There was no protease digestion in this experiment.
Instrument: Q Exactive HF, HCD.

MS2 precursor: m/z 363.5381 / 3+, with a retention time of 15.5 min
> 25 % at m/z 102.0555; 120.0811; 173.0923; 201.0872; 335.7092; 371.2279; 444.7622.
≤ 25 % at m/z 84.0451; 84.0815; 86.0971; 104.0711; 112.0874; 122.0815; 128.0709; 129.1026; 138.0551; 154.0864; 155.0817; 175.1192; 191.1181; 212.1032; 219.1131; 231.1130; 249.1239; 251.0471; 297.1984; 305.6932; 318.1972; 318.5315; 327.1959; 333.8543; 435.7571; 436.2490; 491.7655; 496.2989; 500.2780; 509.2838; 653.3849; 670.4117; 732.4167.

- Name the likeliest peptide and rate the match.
  AEFAPNKRR (99%)

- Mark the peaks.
  y1 +R at 175.12, y5 at 670.41, y5 2+ at 335.71, y6 2+ +A at 371.23, y7 2+ +F at 444.76, y8 2+ +E at 509.28, b2 +AE at 201.09, y5-NH3 at 653.38, y5-NH3 2+ at 327.20, y7-NH3 2+ at 436.25, y8-H2O 2+ at 500.28, a2 at 173.09, int FA-CO at 191.12, int PN at 212.10, int FA at 219.11, int PNKR at 496.30, immonium E-H2O at 84.05, immonium K-NH3 at 84.08, immonium E at 102.06, immonium R-NH3 at 112.09, immonium F at 120.08

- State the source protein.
  Non-POU domain-containing octamer-binding protein (NONO, Q15233), residues 461 to 469.

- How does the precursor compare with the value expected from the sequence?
  theoretical_mz=363.5368; error=+3.5 ppm.

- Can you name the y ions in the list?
  y1, y5, y6, y7 and y8.